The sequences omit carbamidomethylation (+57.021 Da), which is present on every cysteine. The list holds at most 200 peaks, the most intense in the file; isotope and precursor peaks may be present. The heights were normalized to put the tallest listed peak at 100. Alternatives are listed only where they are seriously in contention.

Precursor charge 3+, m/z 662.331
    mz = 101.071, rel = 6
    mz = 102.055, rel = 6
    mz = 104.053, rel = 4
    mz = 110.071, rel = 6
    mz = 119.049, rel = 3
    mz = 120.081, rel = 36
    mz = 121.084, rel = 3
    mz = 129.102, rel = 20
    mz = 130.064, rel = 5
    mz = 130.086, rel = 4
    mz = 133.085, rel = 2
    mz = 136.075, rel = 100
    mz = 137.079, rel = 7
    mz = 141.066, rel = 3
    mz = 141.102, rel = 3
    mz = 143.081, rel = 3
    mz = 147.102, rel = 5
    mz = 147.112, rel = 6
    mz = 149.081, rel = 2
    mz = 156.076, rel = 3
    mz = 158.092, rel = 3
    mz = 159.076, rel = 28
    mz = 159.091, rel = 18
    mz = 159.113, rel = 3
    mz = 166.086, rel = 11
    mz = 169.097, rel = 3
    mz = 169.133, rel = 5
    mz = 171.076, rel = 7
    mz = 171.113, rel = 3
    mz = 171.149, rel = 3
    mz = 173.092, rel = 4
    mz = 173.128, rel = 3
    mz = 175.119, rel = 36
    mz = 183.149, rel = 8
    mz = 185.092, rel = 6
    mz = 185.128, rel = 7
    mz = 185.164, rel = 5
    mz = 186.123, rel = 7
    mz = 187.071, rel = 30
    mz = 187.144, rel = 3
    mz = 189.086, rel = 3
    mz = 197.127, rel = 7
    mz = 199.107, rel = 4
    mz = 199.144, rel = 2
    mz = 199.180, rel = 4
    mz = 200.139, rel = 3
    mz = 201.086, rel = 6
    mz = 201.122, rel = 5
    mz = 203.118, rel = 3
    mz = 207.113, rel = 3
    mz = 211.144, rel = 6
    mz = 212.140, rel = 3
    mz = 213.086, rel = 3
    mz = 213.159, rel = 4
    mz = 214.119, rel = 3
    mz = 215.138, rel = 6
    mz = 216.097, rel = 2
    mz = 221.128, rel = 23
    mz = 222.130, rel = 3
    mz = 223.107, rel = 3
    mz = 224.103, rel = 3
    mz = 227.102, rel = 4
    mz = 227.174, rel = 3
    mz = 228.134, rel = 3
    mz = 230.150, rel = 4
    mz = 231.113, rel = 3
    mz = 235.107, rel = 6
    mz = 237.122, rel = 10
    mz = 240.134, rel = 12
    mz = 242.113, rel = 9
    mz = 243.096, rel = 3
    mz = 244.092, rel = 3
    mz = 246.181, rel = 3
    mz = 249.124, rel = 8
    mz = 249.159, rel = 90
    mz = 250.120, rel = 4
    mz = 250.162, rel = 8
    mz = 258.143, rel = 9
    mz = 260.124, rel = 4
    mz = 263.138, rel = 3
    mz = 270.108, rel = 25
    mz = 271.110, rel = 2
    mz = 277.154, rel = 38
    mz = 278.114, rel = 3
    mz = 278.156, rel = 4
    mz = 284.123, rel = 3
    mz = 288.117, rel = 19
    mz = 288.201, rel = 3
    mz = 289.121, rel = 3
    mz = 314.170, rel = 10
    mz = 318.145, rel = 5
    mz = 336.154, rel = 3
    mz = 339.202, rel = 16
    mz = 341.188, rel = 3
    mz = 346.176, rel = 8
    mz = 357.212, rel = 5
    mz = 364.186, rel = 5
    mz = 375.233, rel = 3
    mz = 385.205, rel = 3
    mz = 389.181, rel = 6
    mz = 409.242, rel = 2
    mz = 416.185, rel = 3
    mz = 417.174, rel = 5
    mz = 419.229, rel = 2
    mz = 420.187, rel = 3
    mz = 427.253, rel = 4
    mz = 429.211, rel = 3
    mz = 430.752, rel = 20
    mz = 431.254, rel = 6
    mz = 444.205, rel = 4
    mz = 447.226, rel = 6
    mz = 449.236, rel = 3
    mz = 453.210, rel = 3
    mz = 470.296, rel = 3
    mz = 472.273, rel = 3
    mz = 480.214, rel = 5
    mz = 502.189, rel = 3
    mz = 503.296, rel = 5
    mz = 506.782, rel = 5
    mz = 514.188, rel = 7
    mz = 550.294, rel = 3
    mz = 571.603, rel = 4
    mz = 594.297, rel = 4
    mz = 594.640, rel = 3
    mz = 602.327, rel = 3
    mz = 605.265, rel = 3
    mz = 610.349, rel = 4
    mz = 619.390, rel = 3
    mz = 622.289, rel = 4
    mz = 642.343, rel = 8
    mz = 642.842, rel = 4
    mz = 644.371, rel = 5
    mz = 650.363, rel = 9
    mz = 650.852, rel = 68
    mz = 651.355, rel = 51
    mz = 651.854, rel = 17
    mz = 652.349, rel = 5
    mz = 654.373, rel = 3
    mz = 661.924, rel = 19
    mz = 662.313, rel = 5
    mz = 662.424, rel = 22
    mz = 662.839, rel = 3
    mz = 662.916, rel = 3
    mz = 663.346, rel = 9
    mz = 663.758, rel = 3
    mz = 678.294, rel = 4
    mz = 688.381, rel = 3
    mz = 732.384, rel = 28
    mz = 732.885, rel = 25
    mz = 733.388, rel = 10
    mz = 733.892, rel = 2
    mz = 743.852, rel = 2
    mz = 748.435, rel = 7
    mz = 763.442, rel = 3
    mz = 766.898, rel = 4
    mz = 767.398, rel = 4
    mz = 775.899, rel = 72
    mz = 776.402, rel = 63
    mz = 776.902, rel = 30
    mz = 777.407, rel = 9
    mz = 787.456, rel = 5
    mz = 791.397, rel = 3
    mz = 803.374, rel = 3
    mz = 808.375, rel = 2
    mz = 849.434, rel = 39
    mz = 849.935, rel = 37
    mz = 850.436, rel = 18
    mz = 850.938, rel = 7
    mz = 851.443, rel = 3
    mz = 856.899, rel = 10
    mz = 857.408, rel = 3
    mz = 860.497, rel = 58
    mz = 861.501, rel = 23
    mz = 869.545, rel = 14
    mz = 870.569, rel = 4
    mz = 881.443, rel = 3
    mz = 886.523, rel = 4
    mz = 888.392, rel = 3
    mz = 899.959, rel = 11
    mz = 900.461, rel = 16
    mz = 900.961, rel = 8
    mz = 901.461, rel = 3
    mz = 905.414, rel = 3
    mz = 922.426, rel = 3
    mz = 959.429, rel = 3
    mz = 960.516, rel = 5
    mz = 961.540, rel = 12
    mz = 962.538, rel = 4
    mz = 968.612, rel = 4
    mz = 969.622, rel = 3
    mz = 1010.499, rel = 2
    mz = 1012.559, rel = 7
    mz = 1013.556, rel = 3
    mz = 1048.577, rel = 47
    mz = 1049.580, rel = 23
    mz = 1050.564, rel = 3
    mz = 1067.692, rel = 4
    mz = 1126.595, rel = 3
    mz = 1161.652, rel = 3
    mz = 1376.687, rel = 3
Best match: DATFSYPSRPDVVIFDR
Posterior probability: 99%
Modifications: none; Formula: C90H133N23O28; Calculated monoisotopic mass: 1983.9690 Da; Explained intensity: 50%; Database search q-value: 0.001
Annotated peaks: 120.081 [F immonium] | 121.084 [F immonium iso1] | 136.075 [Y immonium] | 137.079 [Y immonium iso1] | 158.092 [y1-NH3] | 159.076 [a2] | 171.149 [internal VV-CO] | 173.092 [internal AT] | 175.119 [y1] | 185.092 [internal PS] | 185.164 [internal VI-CO] | 187.071 [b2] | 199.144 [internal VV] | 207.113 [internal FS-CO] | 213.086 [internal PD] | 213.159 [internal VI] | 221.128 [internal TF-CO] | 222.130 [internal TF-CO iso1] | 231.113 [internal TF-H2O] | 235.107 [internal FS] | 249.124 [internal TF] | 260.124 [a3] | 270.108 [b3-H2O] | 271.110 [b3-H2O iso1] | 288.117 [b3] | 289.121 [b3 iso1] | 314.170 [internal DVV] | 318.145 [internal TFS-H2O] | 336.154 [internal TFS] | 417.174 [b4-H2O] | 420.187 [y3-NH3] | 427.253 [internal DVVI] | 550.294 [y4] | 602.327 [y10++] | 642.343 [y11-NH3++] | 642.842 [y11-NH3++ iso1] | 650.852 [y11++] | 651.355 [y11++ iso1] | 651.854 [y11++ iso2] | 732.384 [y12++] | 732.885 [y12++ iso1] | 733.388 [y12++ iso2] | 733.892 [y12++ iso3] | 748.435 [y6] | 766.898 [y13-H2O++] | 767.398 [y13-H2O++ iso1] | 775.899 [y13++] | 776.402 [y13++ iso1] | 776.902 [y13++ iso2] | 777.407 [y13++ iso3] | 849.434 [y14++] | 849.935 [y14++ iso1] | 850.436 [y14++ iso2] | 850.938 [y14++ iso3] | 899.959 [y15++] | 900.461 [y15++ iso1] | 900.961 [y15++ iso2] | 901.461 [y15++ iso3] | 960.516 [y8]

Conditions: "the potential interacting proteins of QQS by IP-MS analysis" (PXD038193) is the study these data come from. Sample from Arabidopsis thaliana. Conditions of this sample: material: anthers; time: flower stage 12-15; genotype: wild type; extract: anti-FLAG immunoprecipitation. Digestion was done with trypsin. Run on LTQ, fragmented with HCD.